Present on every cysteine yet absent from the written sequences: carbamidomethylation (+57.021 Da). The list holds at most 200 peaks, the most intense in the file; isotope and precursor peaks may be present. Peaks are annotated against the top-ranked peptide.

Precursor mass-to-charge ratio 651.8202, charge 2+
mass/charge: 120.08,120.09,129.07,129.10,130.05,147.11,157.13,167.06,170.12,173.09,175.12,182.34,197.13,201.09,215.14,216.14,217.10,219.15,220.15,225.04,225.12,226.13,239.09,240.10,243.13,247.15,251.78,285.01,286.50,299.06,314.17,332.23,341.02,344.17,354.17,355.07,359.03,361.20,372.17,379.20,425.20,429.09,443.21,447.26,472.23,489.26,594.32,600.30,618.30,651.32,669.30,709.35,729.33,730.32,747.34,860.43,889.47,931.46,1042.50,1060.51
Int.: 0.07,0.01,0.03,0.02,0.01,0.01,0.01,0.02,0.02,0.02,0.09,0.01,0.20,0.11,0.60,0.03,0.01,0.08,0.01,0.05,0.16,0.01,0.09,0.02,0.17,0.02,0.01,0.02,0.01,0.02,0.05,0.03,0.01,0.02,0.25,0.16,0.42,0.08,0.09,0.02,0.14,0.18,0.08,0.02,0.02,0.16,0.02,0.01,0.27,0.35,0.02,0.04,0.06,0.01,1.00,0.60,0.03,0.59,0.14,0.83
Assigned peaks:
- int(EA-CO), 173.09
- y1, 175.12
- int(EA), 201.09
- a2, 215.14
- a2 13C, 216.14
- b2-H2O, 225.12
- b2-H2O 13C, 226.13
- b2, 243.13
- int(IEA), 314.17
- y2-NH3, 344.17
- b3-H2O, 354.17
- y2, 361.20
- b3, 372.17
- b4-H2O, 425.20
- b4, 443.21
- y3-NH3, 472.23
- y3, 489.26
- y4-H2O, 600.30
- y4, 618.30
- y5-H2O, 729.33
- y5-NH3, 730.32
- y5, 747.34
- y6, 860.43
- y7, 931.46
- y8-H2O, 1042.50
- y8, 1060.51
Sequences that fit:
* EIEAIEEQWR (very high, 99%)
Error: +0.5 ppm; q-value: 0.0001; Observed mass: 1301.626 Da; Stretches of unproven order: E1-I2

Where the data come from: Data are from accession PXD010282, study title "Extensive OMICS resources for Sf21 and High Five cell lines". The study's record names Spodoptera frugiperda and Trichoplusia ni. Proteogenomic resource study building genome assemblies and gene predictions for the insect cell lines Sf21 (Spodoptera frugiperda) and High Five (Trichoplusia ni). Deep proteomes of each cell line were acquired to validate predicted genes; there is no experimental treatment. The sample: strain: High Five; material: cells; extract: tryptic peptides, high pH reversed-phase prefractionated; method: MaxQuant Andromeda peak list, HCD FTMS. Protein digestion was performed with trypsin. Peaks come from MaxQuant's processed lists, in which most multiply charged fragments are given as 1+.